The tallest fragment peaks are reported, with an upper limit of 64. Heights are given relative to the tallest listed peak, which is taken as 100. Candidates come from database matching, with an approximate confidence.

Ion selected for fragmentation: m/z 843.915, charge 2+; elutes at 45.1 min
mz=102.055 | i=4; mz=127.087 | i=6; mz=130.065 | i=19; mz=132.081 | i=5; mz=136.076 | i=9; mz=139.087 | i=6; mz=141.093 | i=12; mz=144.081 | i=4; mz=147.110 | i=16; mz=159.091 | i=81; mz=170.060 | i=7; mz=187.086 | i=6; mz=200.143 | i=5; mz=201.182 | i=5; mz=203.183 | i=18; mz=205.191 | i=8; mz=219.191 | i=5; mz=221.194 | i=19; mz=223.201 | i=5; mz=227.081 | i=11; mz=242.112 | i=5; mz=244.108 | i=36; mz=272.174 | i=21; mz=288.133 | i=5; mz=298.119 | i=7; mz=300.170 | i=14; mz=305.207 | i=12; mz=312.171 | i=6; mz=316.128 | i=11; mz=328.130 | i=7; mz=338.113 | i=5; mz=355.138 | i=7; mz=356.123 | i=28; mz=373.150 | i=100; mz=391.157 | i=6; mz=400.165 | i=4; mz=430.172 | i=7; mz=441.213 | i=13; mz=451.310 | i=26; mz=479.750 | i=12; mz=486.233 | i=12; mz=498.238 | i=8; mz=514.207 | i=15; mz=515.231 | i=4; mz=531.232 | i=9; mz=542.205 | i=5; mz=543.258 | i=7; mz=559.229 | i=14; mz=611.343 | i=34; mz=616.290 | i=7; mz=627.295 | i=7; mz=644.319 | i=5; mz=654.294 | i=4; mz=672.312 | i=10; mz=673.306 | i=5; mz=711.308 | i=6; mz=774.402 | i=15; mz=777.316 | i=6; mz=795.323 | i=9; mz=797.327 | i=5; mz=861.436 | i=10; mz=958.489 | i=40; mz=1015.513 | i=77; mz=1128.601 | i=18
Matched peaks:
m/z 451.310: y1
m/z 611.343: y2
m/z 774.402: y3
m/z 861.436: y4
m/z 958.489: y5
m/z 479.750: y5++
m/z 1015.513: y6
m/z 1128.601: y7
m/z 244.108: b2
m/z 373.150: b3
m/z 559.229: b4
m/z 672.312: b5
m/z 355.138: b3-H2O
m/z 654.294: b5-H2O
m/z 531.232: a4
m/z 644.319: a5
m/z 242.112: int GPS
m/z 272.174: int WL-CO
m/z 288.133: int EW-CO
m/z 298.119: int EW-H2O
m/z 300.170: int WL
m/z 316.128: int EW
m/z 486.233: int GEWL
m/z 102.055: imm. E
m/z 136.076: imm. Y
m/z 159.091: imm. W
Proposed peptide: WGEWLGPSYC[Carbamidomethyl]K[iTRAQ8plex] (99%)
Chemical formula: C72[13C]7H111N18[15N]O20S
Share of listed intensity explained: 64%
Bond coverage: 9 of 10
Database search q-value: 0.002
Protein's organism: Penaeus vannamei
Order taken from the database: W1-G2

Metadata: Taxonomy: Penaeus vannamei. Conditions of this sample: material: hepatopancreas; treatment: white spot syndrome virus infection; time: 12 h post infection. Enzymatic digestion was performed using trypsin. Acquired on Q Exactive HF.